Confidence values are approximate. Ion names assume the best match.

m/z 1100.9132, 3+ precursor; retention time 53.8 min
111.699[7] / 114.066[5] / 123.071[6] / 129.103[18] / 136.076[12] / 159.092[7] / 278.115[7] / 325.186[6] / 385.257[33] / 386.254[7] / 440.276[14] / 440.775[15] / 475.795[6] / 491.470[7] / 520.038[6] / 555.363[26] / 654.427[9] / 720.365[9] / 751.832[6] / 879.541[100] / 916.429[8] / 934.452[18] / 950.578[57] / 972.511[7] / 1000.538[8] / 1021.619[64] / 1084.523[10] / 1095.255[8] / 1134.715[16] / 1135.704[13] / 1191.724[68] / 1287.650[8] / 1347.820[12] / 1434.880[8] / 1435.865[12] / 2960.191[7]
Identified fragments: 385.257 y3+ +PLR | 555.363 y5+ +GL | 654.427 y6+ +V | 879.541 y8+ +PQ | 440.276 y8++ | 950.578 y9+ +A | 475.795 y9++ | 1021.619 y10+ +A | 1134.715 y11+ +L | 1191.724 y12+ +G | 1347.820 y14+ +GV | 278.115 int YN | 325.186 int PQV | 136.076 imm(Y) | 159.092 imm(W) | 440.775 y8++ 13C
Proposed sequence: LKELLENMWETMYNASGVGLAAPQVGLPLR, probability 0.90
Elemental formula: C148H238N38O43S2
Mass error: +4.0 ppm
Bonds covered: 9 of 29
From protein: Peptide deformylase (def, F0RFG8)
Location: 27-56
Precursor neutral mass: 3299.718 Da
Stretches of unproven order: L1-S16, G17-V18, P23-Q24, G26-L27, P28-R30

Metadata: The study's record names Cellulophaga lytica and Pseudosulfitobacter pseudonitzschiae. Experimental condition: material: cells from agar colonies; medium: RMAR agar (1.2% agar). The protease used was trypsin. Spectra were recorded on Orbitrap Exploris 480 using HCD fragmentation.